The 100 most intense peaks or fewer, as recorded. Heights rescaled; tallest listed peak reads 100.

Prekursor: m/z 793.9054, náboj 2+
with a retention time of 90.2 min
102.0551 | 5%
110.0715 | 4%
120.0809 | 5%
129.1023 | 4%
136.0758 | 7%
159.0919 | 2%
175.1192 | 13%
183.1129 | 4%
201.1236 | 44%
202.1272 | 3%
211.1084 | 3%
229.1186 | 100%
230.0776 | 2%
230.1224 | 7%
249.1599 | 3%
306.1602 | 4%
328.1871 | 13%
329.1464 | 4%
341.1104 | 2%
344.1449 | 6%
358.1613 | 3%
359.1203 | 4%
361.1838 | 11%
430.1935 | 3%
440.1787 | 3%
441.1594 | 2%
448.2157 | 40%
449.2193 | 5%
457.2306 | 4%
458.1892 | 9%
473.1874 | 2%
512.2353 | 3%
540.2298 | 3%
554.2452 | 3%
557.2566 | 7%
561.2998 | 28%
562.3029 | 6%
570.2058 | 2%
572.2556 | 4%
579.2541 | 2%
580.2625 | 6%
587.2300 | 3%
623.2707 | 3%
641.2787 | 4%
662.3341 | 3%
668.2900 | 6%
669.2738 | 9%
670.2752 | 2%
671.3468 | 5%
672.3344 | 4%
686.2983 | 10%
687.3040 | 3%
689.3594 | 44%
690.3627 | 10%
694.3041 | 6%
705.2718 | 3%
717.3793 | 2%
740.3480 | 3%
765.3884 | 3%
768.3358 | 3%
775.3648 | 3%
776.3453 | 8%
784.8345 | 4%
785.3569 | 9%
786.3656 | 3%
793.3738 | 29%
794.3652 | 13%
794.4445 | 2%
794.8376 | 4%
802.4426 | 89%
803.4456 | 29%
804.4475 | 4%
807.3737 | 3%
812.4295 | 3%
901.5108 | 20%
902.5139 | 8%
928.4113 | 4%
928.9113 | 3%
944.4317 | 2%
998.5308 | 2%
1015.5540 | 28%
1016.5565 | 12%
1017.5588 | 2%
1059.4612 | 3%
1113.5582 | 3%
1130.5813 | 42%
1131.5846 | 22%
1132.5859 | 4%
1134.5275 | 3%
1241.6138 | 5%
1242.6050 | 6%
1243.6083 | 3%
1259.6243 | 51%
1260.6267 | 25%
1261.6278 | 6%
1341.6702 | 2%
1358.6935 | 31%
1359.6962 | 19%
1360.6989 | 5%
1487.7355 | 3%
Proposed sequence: VEVEDNGVLAISGER [75%]
Precursor neutral mass: 1585.796 Da
Annotated peaks: 175.1192 is y1 | 361.1838 is y3 | 448.2157 is y4 | 561.2998 is y5 | 901.5108 is y9 | 1015.5540 is y10 | 1130.5813 is y11 | 1259.6243 is y12 | 1358.6935 is y13 | 1487.7355 is y14 | 229.1186 is b2 | 328.1871 is b3 | 457.2306 is b4 | 572.2556 is b5 | 686.2983 is b6 | 998.5308 is y10-NH3 | 1113.5582 is y11-NH3 | 1241.6138 is y12-H2O | 1242.6050 is y12-NH3 | 1341.6702 is y13-NH3 | 211.1084 is b2-H2O | 554.2452 is b5-H2O | 668.2900 is b6-H2O | 669.2738 is b6-NH3 | 201.1236 is a2 | 230.0776 is internal DN | 341.1104 is internal EDN-H2O | 344.1449 is internal VED | 358.1613 is internal EVE | 359.1203 is internal EDN | 458.1892 is internal VEDN | 473.1874 is internal EVED | 102.0551 is imm. E | 202.1272 is a2 isotope | 230.1224 is b2 isotope | 449.2193 is y4 isotope | 562.3029 is y5 isotope | 670.2752 is b6-NH3 isotope | 687.3040 is b6 isotope | 902.5139 is y9 isotope | 1016.5565 is y10 isotope | 1017.5588 is y10 2nd isotope | 1131.5846 is y11 isotope | 1132.5859 is y11 2nd isotope | 1243.6083 is y12-NH3 isotope | 1260.6267 is y12 isotope | 1261.6278 is y12 2nd isotope | 1359.6962 is y13 isotope | 1360.6989 is y13 2nd isotope

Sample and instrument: The study examines protein phosphorylation changes in conditioned seeds of the root parasitic weed branched broomrape during early germination induced by the synthetic strigolactone analog rac-GR24. Conditioned seeds were treated with GR24 or water for 30 min and 6 h, and peptides before and after phosphopeptide enrichment were profiled. Only one run is deposited here. Sample details: organism: Phelipanche ramosa; material: seeds. Digestion enzyme: trypsin. The measurements used Orbitrap Exploris 240 as the mass spectrometer and HCD for fragmentation.